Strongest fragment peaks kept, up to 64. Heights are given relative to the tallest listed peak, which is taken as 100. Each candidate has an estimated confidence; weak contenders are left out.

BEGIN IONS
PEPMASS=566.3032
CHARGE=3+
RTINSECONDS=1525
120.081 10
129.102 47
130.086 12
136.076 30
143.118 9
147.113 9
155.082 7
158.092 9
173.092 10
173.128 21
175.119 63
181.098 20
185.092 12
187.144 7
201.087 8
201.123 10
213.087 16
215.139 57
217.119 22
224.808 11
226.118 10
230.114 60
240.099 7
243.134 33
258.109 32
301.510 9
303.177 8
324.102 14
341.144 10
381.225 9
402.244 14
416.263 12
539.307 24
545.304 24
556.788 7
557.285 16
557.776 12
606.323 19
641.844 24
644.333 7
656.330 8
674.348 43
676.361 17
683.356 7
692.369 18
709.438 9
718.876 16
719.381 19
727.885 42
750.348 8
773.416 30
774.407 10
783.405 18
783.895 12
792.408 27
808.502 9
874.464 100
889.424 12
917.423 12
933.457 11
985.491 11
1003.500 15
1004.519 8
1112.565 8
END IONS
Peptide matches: {"LEATAVH[Carbamidomethyl]ELHHNLR": 0.55, "LEATAVHE[Carbamidomethyl]LHHNLR": 0.15}
Peak assignments (top candidate): 175.119 = y1; 402.244 = y3; 539.307 = y4; 676.361 = y5; 1112.565 = y8; 556.788 = y8^2; 606.323 = y9^2; 641.844 = y10^2; 692.369 = y11^2; 727.885 = y12^2; 792.408 = y13^2; 243.134 = b2; 158.092 = y1-NH3; 683.356 = y11-H2O^2; 718.876 = y12-H2O^2; 719.381 = y12-NH3^2; 783.405 = y13-H2O^2; 783.895 = y13-NH3^2; 215.139 = a2

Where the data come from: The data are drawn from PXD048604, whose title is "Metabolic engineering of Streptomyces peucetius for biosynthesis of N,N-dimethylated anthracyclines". Origin (species): Streptomyces peucetius subsp. caesius. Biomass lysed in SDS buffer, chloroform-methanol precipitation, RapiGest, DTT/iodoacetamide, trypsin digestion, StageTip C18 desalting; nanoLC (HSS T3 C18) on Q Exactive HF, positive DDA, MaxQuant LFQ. Protease: trypsin. The spectra come from Q Exactive HF, and fragmentation was by HCD.